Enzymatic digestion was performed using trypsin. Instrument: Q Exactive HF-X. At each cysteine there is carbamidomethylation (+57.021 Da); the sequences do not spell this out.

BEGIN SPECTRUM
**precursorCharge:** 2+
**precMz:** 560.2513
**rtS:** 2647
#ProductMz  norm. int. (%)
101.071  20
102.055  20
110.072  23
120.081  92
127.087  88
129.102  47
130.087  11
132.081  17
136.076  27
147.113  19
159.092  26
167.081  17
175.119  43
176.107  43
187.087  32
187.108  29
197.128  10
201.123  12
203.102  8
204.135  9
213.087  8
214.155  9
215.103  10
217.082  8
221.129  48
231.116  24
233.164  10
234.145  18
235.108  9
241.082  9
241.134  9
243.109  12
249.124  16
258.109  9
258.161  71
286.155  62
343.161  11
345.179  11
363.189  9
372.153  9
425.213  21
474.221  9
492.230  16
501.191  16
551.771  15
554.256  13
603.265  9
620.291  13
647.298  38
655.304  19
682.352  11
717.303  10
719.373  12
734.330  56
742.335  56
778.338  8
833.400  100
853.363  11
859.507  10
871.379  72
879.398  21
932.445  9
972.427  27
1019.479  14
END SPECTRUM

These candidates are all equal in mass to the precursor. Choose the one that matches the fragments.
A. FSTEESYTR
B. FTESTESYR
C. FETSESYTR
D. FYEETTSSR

Which one? B, FTESTESYR.

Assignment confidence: 0.99
What each peak is:
* 102.055 = Imm-E
* 120.081 = Imm-F
* 136.076 = Imm-Y
* 175.119 = y1
* 221.129 = a2
* 231.116 = b2-H2O
* 249.124 = b2
* 425.213 = y3
* 554.256 = y4
* 655.304 = y5
* 742.335 = y6
* 853.363 = y7-H2O
* 871.379 = y7
* 972.427 = y8